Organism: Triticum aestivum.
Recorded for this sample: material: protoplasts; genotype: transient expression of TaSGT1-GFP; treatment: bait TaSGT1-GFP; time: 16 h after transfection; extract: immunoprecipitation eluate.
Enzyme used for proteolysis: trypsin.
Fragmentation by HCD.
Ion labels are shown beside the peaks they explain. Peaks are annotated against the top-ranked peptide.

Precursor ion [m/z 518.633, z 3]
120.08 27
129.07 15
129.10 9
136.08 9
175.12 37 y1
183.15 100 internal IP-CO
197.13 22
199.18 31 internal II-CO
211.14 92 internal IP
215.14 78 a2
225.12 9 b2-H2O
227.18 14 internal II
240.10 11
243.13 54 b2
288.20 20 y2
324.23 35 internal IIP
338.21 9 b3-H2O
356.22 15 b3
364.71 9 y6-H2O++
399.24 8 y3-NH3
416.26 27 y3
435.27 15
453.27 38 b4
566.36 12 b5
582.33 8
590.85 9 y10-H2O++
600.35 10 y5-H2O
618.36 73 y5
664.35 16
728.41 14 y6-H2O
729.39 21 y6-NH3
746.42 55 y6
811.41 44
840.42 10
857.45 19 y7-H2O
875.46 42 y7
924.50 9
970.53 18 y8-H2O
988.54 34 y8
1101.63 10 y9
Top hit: EIIPLLEQTTQLR
Estimated confidence: likely
Could also be: EILPLLEQTTQLR (unlikely)
Measured neutral mass: 1552.877 Da